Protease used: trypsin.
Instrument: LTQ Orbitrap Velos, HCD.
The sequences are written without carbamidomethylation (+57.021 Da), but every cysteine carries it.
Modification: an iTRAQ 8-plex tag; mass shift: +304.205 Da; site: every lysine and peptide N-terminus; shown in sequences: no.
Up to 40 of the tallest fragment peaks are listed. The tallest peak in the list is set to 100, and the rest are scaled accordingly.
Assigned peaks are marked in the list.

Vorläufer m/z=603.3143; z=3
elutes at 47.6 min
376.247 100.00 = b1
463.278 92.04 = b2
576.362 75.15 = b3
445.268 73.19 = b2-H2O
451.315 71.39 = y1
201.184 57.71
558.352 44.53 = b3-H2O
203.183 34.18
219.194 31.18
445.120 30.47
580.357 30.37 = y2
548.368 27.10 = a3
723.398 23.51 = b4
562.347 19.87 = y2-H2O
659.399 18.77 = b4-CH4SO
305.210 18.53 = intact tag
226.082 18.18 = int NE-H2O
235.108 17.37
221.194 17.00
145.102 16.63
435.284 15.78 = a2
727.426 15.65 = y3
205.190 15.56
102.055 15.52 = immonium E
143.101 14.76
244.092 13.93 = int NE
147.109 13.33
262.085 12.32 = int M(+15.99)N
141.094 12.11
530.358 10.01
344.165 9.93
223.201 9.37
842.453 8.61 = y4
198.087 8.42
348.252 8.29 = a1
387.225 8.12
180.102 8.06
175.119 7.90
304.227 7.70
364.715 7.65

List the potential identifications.
* ASLM(+15.99)NEDFEK: 0.99

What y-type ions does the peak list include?
y1, y2, y3 and y4.

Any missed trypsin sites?
There are none.

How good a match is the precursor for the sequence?
Calculated m/z 603.3167 implies an error of -4.0 ppm.